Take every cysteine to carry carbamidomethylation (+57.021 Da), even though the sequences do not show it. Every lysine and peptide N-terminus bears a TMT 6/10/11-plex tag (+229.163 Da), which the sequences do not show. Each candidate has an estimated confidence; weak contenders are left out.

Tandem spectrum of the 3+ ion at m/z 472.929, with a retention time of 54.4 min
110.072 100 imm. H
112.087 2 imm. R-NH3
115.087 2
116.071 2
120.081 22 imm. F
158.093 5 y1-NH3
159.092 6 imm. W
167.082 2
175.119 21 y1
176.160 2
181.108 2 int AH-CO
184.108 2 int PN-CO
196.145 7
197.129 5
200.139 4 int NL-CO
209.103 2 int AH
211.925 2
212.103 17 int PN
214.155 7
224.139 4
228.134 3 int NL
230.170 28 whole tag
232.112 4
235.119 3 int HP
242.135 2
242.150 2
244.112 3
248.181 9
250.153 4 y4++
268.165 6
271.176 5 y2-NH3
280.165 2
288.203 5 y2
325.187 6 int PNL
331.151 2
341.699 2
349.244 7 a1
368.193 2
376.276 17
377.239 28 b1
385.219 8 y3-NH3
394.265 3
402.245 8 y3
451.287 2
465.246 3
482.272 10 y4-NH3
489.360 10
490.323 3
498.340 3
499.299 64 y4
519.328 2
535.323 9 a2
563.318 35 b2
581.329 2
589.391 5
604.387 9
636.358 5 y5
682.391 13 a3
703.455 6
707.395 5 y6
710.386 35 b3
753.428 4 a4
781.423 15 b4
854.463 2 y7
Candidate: FWFAHPNLR (prob. 99%)
Modifications: only the fixed ones
Calculated mass: 1415.7665 Da
Share of listed intensity explained: 79%
Bonds covered: 8 of 8
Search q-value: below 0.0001
Source protein: Chromophore lyase CpcS/CpeS (cpcS, Q31RX6)
Position in protein: 138-146
Neutral mass: 1415.765 Da

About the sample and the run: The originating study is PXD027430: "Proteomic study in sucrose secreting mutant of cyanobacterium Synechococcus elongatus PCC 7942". The sample was taken from Synechococcus elongatus PCC 7942 = FACHB-805. Conditions of this sample: strain: PCC 7942. Protein digestion was performed with trypsin. Analysis was carried out on Q Exactive HF.